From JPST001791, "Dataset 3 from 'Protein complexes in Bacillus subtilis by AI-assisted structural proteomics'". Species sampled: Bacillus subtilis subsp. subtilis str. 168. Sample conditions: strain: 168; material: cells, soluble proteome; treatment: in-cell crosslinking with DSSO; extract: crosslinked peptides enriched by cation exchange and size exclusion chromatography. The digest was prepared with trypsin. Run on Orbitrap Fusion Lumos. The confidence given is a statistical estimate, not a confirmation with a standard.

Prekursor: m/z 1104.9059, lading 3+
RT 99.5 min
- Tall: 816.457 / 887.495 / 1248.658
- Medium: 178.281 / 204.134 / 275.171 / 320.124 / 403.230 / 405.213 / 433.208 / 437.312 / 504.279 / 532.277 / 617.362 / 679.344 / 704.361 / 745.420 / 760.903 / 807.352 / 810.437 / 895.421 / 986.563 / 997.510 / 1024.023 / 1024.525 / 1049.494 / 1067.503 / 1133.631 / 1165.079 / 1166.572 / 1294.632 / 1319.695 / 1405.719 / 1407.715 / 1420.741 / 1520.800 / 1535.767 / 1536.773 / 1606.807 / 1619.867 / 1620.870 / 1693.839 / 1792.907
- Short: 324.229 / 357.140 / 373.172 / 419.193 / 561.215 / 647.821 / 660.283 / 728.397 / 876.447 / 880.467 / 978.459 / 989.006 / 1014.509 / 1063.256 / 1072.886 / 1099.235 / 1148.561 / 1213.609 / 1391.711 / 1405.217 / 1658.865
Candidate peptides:
1. FGDIVFSETAVQLIVSADTADFVAAQLTQAGK (confidence 99%)
Precursor mass error: +1.0 ppm; Matched intensity: 74%; Bond coverage: 26 of 31; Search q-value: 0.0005; Protein's organism: Bacillus subtilis; Residues the ladder does not order: F1-D3, S7-E8, T9-A10, G31-K32
Peak labels:
887.495	y9+
816.457	y8+
1248.658	y12+
986.563	y10+
504.279	y5+
275.171	y3+
745.420	y7+
617.362	y6+
1319.695	y13+
403.230	y4+
1166.572	b11+
532.277	b5+
1294.632	b12+
204.134	y2+
1407.715	b13+
1520.800	b14+
1536.773	y15+ isotope
1067.503	b10+
1693.839	y17+
1535.767	y15+
1620.870	b15+ isotope
1133.631	y11+
320.124	b3+
1619.867	b15+
405.213	a4+
679.344	b6+
433.208	b4+
1049.494	b10-H2O+
1792.907	y18+
1420.741	y14+
895.421	b8+
1606.807	y16+
1148.561	b11-H2O+
1099.235	parent-NH3+++
373.172	internal VSAD
728.397	y7-NH3+
978.459	b9-H2O+